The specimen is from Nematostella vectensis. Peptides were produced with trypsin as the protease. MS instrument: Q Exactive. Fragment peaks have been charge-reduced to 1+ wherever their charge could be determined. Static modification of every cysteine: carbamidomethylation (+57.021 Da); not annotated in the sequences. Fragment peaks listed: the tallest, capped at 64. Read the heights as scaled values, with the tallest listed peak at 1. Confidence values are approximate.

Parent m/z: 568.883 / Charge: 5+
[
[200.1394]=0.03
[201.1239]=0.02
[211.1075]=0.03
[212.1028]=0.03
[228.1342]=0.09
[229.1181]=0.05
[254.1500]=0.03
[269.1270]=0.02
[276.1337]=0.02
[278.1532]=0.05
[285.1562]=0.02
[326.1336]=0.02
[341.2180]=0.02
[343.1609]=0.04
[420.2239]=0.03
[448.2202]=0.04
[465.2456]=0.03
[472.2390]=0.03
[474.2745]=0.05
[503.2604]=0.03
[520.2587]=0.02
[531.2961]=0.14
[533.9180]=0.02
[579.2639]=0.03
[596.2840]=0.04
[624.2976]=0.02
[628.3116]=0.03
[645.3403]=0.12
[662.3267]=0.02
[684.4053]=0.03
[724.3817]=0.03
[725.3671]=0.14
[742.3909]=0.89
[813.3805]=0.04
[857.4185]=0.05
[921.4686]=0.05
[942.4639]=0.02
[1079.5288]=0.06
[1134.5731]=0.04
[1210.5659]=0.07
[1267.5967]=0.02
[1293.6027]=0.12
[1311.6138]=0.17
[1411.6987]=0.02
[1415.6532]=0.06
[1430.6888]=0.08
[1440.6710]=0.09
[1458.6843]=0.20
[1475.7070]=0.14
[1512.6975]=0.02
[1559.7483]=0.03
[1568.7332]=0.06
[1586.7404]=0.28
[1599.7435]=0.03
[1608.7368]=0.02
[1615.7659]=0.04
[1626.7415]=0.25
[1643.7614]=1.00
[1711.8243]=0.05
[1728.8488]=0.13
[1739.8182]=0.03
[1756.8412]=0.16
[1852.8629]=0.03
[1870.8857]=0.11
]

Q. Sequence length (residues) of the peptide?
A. Residue count: 25.

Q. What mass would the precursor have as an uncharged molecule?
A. Subtract 1.00728 from the m/z and multiply the result by 5: 2839.379 Da.

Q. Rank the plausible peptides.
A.
1) LDKDGLHYHMTFQGINLDPNGPVMK (99%)

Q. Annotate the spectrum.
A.
200.1394	int IN-CO
201.1239	a2
211.1075	b2-H2O
212.1028	int PN
228.1342	int IN
229.1181	b2
254.1500	int GPV
276.1337	int FQ
278.1532	y2
285.1562	int GIN
341.2180	int INL
343.1609	int NLD
465.2456	int PNGPV
472.2390	b4
474.2745	y4
531.2961	y5
596.2840	int PNGPVM
624.2976	b16³⁺
628.3116	y6-NH3
645.3403	y6
725.3671	y7-NH3
742.3909	y7
813.3805	b14-H2O²⁺
857.4185	y8
942.4639	b8
1079.5288	b9
1210.5659	b10
1293.6027	b11-H2O
1311.6138	b11
1430.6888	a12
1440.6710	b12-H2O
1458.6843	b12
1568.7332	b13-H2O
1586.7404	b13
1615.7659	a14
1626.7415	b14-NH3
1643.7614	b14
1728.8488	a15
1739.8182	b15-NH3
1756.8412	b15
1852.8629	b16-H2O
1870.8857	b16

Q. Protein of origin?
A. Uncharacterized protein (NEMVEDRAFT_v1g205348, A7S1H5), residues 111 to 135.